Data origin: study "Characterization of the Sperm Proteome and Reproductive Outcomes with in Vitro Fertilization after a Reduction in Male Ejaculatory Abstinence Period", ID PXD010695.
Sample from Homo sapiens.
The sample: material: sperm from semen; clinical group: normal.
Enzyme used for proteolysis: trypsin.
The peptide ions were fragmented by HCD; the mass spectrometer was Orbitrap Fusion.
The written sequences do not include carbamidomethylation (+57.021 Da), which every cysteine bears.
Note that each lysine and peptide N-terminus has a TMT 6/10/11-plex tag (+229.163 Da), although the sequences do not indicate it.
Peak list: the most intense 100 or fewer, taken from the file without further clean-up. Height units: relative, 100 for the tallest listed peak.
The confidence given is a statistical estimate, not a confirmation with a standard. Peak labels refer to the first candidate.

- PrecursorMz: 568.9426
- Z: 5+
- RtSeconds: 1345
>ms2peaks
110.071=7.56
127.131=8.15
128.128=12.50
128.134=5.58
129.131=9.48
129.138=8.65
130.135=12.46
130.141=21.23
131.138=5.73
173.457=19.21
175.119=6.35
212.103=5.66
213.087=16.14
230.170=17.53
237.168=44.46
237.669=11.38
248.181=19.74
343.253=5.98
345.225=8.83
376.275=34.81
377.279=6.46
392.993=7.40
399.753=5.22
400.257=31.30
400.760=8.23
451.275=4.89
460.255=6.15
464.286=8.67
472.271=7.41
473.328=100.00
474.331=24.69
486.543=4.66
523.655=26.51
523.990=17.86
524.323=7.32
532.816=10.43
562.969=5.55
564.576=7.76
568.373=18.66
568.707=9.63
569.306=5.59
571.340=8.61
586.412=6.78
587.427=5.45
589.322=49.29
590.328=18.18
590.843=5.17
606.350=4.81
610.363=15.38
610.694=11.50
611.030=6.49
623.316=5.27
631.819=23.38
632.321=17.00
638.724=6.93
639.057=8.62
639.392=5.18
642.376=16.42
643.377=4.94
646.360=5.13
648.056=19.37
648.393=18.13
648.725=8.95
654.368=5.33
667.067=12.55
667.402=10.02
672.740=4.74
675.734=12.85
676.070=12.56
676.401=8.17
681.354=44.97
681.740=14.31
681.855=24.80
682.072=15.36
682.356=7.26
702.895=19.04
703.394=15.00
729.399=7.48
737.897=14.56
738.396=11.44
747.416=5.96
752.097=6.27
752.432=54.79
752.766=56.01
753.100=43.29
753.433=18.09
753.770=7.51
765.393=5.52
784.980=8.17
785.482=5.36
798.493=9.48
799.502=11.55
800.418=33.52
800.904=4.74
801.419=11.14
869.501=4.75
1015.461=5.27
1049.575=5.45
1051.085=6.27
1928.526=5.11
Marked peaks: 473.328 is y2 | 752.766 is b13^3 13C | 752.432 is b13^3 | 237.168 is y2^2 | 753.100 is b13^3 13C2 | 376.275 is y1 | 400.257 is b3^2 | 523.655 is b7^3 | 474.331 is y2 13C | 130.141 is tag reporter | 648.056 is b10^3 | 648.393 is b10^3 13C | 753.433 is b13^3 13C3 | 523.990 is b7^3 13C | 230.170 is cleaved tag | 213.087 is internal-PD | 610.363 is b9^3 | 682.072 is b11^3 13C | 681.740 is b11^3 | 128.128 is tag reporter | 130.135 is tag reporter | 799.502 is b3 | 610.694 is b9^3 13C | 237.669 is y2^2 13C | 532.816 is b5^2 | 129.131 is tag reporter | 798.493 is y5 | 648.725 is b10^3 13C2 | 464.286 is b4^2 | 129.138 is tag reporter | 400.760 is b3^2 13C | 784.980 is b7^2 | 127.131 is tag reporter | 110.071 is immonium H | 524.323 is b7^3 13C2 | 586.412 is y3 | 611.030 is b9^3 13C2 | 377.279 is y1 13C | 752.097 is y15^3 | 131.138 is tag reporter | 128.134 is tag reporter | 587.427 is b1 | 785.482 is b7^2 13C | 399.753 is y5^2 | 606.350 is b6^2
Potential peptides:
* KPDQHFKPYLTPDLPK (confidence 99%)
Molecular formula: C123[13C]16H218N26[15N]4O32
Monoisotopic mass: 2839.6772 Da
Intensity explained: 56%
Backbone bonds with an ion: 12 of 15
Taxon: Homo sapiens
Precursor neutral mass: 2839.677 Da
Order taken from the database: P2-D3, P8-Y9, P12-D13